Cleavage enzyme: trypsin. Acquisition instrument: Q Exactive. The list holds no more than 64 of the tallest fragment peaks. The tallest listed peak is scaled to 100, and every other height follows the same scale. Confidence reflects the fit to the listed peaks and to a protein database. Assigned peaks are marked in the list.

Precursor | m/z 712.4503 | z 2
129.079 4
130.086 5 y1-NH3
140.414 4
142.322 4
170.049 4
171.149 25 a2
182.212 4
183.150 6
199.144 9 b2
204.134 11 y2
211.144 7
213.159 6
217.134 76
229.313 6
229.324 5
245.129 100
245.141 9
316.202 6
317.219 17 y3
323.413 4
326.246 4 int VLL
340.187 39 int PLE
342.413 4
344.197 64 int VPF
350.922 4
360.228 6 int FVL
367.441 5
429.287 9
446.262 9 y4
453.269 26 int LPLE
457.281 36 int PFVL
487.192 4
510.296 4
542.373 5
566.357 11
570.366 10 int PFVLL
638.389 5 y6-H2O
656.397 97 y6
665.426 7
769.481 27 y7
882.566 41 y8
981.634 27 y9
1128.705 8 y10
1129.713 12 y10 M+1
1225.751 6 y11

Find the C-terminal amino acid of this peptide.
It is lysine (K).

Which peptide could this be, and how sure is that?
VVPFVLLPLEIGK
Certainty: firm, 99%

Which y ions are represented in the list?
y2, y3, y4, y6, y7, y8, y9, y10 and y11.

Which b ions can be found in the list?
b2.